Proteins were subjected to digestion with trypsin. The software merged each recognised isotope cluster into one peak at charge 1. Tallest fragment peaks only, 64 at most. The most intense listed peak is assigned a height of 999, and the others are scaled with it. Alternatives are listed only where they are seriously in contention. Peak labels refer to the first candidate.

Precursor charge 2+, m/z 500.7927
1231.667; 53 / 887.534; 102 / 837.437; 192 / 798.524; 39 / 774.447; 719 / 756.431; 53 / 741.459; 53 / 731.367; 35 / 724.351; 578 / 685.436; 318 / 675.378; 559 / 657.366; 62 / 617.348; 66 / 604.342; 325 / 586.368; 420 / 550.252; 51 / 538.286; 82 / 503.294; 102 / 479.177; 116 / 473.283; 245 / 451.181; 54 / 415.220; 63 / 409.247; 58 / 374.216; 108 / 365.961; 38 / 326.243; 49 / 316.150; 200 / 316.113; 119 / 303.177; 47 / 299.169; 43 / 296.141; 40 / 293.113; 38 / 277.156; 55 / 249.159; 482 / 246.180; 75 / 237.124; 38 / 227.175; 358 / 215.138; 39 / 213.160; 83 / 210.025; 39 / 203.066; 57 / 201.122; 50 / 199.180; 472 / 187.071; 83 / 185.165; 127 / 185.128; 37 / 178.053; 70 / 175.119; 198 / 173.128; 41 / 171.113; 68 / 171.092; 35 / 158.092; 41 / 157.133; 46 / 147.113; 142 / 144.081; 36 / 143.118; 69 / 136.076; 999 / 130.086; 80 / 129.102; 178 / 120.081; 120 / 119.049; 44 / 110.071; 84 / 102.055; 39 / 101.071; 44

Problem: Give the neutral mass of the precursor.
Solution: Neutral mass = 2 × (m/z − 1.00728) = 999.571 Da.

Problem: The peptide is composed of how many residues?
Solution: It contains 10 residues.

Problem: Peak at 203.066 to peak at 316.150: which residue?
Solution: The difference is 113.084, which corresponds to leucine or isoleucine (L/I), residue mass 113.084.

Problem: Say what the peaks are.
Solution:
y1 +R	175.119
y3 +GA	303.177
y4 +A	374.216
y5 +V	473.283
y6 +I	586.368
y7 +V	685.436
y8 +I	798.524
b2 +SD	203.066
b3 +I	316.150
b4 +V	415.220
y1-17	158.092

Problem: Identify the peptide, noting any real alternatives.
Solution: SDIVIVAGAR 99%

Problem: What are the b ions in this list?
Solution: b2, b3 and b4.

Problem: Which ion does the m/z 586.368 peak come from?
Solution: m/z 586.368 is identified as y6, representing the last 6 residues (IVAGAR), charge 1+.

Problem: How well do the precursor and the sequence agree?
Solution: The expected m/z is 500.7929, making the error -0.4 ppm.

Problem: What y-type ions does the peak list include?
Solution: y1, y3, y4, y5, y6, y7 and y8.